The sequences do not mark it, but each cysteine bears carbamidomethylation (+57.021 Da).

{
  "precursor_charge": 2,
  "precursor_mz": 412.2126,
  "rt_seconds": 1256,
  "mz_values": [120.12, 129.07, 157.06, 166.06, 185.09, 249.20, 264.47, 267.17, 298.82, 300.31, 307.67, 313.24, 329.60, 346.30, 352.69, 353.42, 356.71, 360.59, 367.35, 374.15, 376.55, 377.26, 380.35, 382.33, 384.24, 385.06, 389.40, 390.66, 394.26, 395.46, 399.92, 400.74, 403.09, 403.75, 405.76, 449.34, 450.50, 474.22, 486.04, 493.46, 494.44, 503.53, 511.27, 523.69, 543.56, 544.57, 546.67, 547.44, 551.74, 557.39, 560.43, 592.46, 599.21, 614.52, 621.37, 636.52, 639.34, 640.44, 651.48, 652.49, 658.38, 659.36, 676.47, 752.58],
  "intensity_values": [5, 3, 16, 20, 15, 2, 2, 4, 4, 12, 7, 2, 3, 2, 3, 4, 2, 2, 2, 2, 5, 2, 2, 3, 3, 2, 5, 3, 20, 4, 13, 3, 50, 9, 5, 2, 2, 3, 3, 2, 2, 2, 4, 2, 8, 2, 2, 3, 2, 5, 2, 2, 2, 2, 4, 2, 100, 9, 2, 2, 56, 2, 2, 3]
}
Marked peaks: 120.12 Imm-F; 157.06 a2; 166.06 y1; 185.09 b2; 267.17 y2; 313.24 b3; 403.09 parent-H2O++; 511.27 y4; 557.39 b5; 621.37 y5-H2O; 639.34 y5; 640.44 y5 isotope; 658.38 b6; 659.36 b6 isotope
Top hit: ALKDETF (probable)
Modified residues: none
Intensity explained: 62%
Protein: Cell wall-associated protease (wprA, P54423)
Position in protein: 96-102
Cleavage: one end was not made by the enzyme
Residues the ladder does not order: A1-L2, D4-E5

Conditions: This sample is of Bacillus subtilis subsp. subtilis str. 168 origin. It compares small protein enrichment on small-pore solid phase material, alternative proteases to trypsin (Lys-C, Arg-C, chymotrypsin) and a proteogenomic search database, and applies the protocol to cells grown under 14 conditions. Enzyme: trypsin. Precursor fragmentation: CID. Fragment m/z values are accurate only to about 0.5.